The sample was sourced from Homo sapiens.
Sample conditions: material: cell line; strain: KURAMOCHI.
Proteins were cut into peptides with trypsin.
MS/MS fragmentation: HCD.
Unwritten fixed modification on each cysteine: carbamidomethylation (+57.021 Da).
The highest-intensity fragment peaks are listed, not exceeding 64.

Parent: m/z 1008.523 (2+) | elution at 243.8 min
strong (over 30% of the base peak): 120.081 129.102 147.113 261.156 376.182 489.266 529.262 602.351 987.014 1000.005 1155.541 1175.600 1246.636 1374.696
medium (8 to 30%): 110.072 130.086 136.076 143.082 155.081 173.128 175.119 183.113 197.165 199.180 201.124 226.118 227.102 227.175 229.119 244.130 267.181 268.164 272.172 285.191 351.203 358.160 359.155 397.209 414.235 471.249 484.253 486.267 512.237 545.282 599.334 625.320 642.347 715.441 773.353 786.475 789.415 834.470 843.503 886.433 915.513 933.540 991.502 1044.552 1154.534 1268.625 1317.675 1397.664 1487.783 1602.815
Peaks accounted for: y1 (147.113), y2 (261.156), y3 (376.182), y4 (489.266), y5 (602.351), y6 (715.441), y7 (786.475), y8 (915.513), y9 (1044.552), y10 (1175.600), y11 (1246.636), y12 (1317.675), y13 (1374.696), y14 (1487.783), y15 (1602.815), b2 (285.191), b3 (414.235), b4 (529.262), b5 (642.347), y1-H2O (129.102), y1-NH3 (130.086), y2-NH3 (244.130), y3-NH3 (359.155), b2-H2O (267.181), b2-NH3 (268.164), b3-NH3 (397.209), b4-NH3 (512.237), b5-NH3 (625.320), b13-NH3 (1397.664), prec-NH3++ (1000.005), int(AA) (143.082), int(LI-CO) (199.180), int(DL-CO) (201.124), int(LI) (227.175), int(DL) (229.119), int(IED) (358.160)
Peptide call: (carb)-KIEDLGAAMEEALILDNK
Match probability: 99%
Other candidates: none
Mods: carbamylation on the N-terminus
Chemical formula: C86H146N22O31S
Theoretical neutral mass: 2015.0245 Da
Share of listed intensity explained: 68%
Backbone bonds with an ion: 16 of 17
Protein match: Spectrin alpha chain, non-erythrocytic 1 (SPTAN1, Q13813)
Residues: 2264-2281
Taxon: Homo sapiens
Residues whose order the peaks leave open: K1-I2